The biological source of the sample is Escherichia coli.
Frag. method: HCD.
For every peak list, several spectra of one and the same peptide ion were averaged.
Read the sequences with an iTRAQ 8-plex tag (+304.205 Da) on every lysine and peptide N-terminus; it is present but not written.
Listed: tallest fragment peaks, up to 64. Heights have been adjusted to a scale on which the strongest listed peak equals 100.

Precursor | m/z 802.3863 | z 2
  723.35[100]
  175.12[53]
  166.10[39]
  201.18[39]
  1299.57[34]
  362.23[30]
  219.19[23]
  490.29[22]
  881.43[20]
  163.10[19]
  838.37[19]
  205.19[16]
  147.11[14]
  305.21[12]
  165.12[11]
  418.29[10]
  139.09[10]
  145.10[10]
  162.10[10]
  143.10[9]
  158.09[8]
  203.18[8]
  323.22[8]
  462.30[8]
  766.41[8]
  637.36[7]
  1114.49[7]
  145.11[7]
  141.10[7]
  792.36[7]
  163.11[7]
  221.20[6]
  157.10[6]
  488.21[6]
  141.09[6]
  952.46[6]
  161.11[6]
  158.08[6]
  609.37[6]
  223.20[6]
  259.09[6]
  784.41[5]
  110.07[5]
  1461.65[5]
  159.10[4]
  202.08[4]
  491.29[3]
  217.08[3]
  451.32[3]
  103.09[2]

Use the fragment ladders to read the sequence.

The neutral mass calculated from the precursor m/z 802.3863 and charge 2+ is 1602.758 Da.

The y-ion series, read from the C-terminus, with a start of 19.018 (water plus a proton):
y1 175.12: +156.10 = R
y(n) 723.35: +548.23 = an unread stretch
y(n) 838.37: +115.02 = a mass that would fit D
y(n) 1114.49: +276.12 = a gap that fits E + F (order open)
Last y ion to whole peptide (MH+): 489.28 = a gap that fits A + N, or G + Q, after taking off the terminal +304.21 (order open)

Starting from a proton (1.007), the b series reads from the N-terminus:
b1 362.23: +361.22 = G with the terminal +304.21
b2 490.29: +128.06 = Q
b3 637.36: +147.07 = F
b4 766.41: +129.05 = E
b5 881.43: +115.02 = a mass that would fit D
b6 952.46: +71.03 = A

b 952.46 plus y 175.12 differs from the neutral mass plus two protons by 477.19 = an unread stretch

These singly charged ions give only part of the sequence: GQFE<115.02>A<477.19>R.

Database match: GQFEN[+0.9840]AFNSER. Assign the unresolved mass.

The gap of 115.02 is N[+0.9840], calculated 115.027.
The gap of 477.19 is FNSE, calculated 477.186.
Calculated mass 1602.758 Da; observed 1602.758 Da.

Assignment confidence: very strong, 99%
Interpreted peaks: 723.35 = y6, 175.12 = y1, 362.23 = b1, 490.29 = b2, 881.43 = b5, 838.37 = y7, 305.21 = tag ion, 158.09 = y1-NH3, 462.30 = a2, 766.41 = b4, 637.36 = b3, 1114.49 = y9, 488.21 = y4-NH3, 952.46 = b6, 609.37 = a3, 202.08 = int. NS, 491.29 = b2 M+1, 217.08 = int. SE